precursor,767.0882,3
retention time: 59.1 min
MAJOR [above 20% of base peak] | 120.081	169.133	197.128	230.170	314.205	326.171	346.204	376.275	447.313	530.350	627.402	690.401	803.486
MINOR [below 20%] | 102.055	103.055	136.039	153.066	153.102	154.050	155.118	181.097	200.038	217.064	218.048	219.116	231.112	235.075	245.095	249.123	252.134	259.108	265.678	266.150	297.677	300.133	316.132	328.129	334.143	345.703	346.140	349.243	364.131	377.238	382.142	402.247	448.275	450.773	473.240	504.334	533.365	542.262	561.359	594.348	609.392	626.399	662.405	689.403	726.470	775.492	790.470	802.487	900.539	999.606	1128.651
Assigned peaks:
376.275: y1
447.313: y2
594.348: y3
297.677: y3²⁺
346.204: y4²⁺
790.470: y5
377.238: b1
448.275: b2
561.359: b3
690.401: b4
803.486: b5
900.539: b6
999.606: b7
1128.651: b8
530.350: y3-CH4SO
265.678: y3-CH4SO²⁺
627.402: y4-CH4SO
314.205: y4-CH4SO²⁺
726.470: y5-CH4SO
349.243: a1
533.365: a3
662.405: a4
775.492: a5
169.133: int(PV-CO)
197.128: int(PV)
217.064: int(SM[+15.9949]-H2O)
235.075: int(SM[+15.9949])
245.095: int(PM[+15.9949])
316.132: int(PM[+15.9949]A)
326.171: int(PVE)
334.143: int(SM[+15.9949]V)
364.131: int(FSM[+15.9949]-H2O)
382.142: int(FSM[+15.9949])
473.240: int(PVEF)
102.055: E immonium
120.081: F immonium
230.170: intact tag
Candidates:
* [+229.1629]-FALEIPVEFSM[+15.9949]VPM[+15.9949]AK[+229.1629] (0.99)
Modified residues: a TMT 6/10/11-plex tag on the N-terminus, oxidation on M11, oxidation on M14 and a TMT 6/10/11-plex tag on K16 | Elemental formula: C101[13C]8H173N19[15N]2O28S2 | Calculated mass: 2298.2409 Da | Mass error: +0.8 ppm | Intensity explained: 86% | Bonds covered: 13 of 15 | From protein: Murinoglobulin-1 (Mug1, P28665) | Residues: 516-531 | Precursor neutral mass: 2298.243 Da | Residues the ladder does not order: F9-M11

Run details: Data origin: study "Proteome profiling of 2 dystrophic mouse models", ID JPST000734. The sample originates from Mus musculus. The sample: strain: C57BL/6 background; material: tibialis anterior muscle; health: mixed: healthy and Duchenne muscular dystrophy models; multiplexed genotypes: wild type, mdx, mdx52 (3 mice each); fraction: IEF fraction 50. Proteins were digested with trypsin. Spectra from Q Exactive, fragmentation method HCD.